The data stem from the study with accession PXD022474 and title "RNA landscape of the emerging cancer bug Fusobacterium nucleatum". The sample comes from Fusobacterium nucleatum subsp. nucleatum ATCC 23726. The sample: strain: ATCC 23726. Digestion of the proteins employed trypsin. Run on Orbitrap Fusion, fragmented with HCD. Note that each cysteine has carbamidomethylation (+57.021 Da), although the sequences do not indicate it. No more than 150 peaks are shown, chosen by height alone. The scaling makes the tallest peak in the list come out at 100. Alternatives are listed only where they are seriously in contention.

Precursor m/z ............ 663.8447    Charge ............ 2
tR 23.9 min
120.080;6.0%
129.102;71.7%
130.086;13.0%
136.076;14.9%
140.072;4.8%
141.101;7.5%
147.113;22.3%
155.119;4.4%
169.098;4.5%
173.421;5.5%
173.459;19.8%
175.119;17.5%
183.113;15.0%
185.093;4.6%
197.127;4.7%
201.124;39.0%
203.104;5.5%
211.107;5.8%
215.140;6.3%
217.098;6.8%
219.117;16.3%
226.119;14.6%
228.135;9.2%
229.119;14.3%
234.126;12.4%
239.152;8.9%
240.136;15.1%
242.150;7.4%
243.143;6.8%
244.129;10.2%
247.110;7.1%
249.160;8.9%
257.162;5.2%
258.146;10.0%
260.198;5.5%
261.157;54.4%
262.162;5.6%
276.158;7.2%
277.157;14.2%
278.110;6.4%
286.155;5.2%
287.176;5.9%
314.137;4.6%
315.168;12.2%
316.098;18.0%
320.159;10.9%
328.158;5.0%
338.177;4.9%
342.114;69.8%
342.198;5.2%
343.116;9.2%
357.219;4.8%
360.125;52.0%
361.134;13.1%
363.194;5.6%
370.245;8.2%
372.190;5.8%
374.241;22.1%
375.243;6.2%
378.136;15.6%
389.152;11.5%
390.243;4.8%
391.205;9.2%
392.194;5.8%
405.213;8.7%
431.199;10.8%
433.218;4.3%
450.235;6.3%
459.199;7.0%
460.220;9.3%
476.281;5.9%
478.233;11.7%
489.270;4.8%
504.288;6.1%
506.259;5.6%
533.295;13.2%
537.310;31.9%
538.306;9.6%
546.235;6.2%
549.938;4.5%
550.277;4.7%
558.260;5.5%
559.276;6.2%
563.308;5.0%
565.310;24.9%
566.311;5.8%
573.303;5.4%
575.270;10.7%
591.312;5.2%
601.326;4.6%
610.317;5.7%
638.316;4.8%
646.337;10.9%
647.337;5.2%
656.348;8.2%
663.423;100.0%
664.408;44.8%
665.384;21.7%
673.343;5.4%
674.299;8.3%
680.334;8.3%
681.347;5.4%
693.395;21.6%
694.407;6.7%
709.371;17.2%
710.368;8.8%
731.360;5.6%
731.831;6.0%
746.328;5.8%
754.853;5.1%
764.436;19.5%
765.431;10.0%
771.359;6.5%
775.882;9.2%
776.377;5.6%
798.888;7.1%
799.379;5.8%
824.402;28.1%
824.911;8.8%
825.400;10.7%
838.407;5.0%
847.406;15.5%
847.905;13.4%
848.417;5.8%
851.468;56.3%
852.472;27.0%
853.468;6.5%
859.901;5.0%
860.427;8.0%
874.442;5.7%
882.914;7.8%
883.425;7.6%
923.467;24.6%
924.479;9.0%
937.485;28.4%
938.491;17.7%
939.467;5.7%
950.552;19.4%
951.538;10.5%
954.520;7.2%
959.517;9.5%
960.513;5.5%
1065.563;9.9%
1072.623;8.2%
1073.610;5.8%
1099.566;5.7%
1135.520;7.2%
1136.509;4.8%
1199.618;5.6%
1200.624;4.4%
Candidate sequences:
* NFKLDAAQTYR	0.90
Mods: none
Chemical formula: C59H91N17O18
Residues the ladder does not order: N1-F2, A6-Y10
Annotation: y1 = 175.12; y6 = 709.37; y7 = 824.40; y8 = 937.49; y9 = 1065.56; y9^2 = 533.30; y4-NH3 = 550.28; b7-NH3^2 = 372.19; a2 = 234.13; imm(F) = 120.08; imm(Y) = 136.08; y6 isotope = 710.37; y7 isotope = 825.40; y8 isotope = 938.49